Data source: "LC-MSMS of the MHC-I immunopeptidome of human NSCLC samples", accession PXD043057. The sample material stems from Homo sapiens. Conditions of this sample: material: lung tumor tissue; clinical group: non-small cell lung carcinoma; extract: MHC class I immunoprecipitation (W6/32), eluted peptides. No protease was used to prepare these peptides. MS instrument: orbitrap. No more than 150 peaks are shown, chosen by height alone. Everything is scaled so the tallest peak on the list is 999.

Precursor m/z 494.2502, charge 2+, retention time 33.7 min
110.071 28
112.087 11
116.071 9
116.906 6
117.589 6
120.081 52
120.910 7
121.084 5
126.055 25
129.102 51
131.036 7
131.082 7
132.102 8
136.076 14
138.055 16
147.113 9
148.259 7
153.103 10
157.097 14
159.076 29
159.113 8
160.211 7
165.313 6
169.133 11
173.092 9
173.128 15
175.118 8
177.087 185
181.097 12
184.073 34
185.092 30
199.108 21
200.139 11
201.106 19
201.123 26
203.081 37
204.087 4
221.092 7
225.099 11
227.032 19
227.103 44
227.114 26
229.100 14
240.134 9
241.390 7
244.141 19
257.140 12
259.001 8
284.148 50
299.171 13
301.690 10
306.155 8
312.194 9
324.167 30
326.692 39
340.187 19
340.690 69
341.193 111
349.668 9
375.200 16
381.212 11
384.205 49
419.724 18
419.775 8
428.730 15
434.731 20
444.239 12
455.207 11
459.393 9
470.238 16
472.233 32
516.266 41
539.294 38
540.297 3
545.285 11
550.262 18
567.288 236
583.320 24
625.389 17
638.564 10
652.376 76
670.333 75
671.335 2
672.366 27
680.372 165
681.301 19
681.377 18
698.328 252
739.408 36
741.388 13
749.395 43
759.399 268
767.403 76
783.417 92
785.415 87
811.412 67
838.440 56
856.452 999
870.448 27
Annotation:
imm(R-NH3) 112.087
int(PS-CO) 157.097
y2-H2O 159.076
int(LS-CO) 173.128
y2 177.087
int(PS) 185.092
int(PE-CO) 199.108
a2 201.106
int(LS) 201.123
int(PE) 227.103
b2 229.100
int(SR) 244.141
int(PEL) 340.187
int(PSR) 341.193
b6²⁺ 349.668
y8-H2O²⁺ 419.724
y8²⁺ 428.730
a4 444.239
b4-NH3 455.207
int(SRPE) 470.238
b4 472.233
y5 516.266
int(PSRPE) 567.288
a6 670.333
a6 isotope 671.335
y6 672.366
int(PSRPEL) 680.372
b6-NH3 681.301
int(PSRPEL) isotope 681.377
b6 698.328
y7-H2O 741.388
y7 759.399
a7 783.417
b7 811.412
y8-H2O 838.440
y8 856.452
Ranked matches:
1. MPSRPELSA (confidence 0.99)
PTMs: none | Molecular formula: C41H70N12O14S | Monoisotopic mass: 986.4855 Da | Error: +0.3 ppm | Intensity explained: 69% | Protein: Rho-related GTP-binding protein RhoE (RND3, P61587) | Location: 220-228 | Species: Homo sapiens | Order taken from the database: P5-E6, S8-A9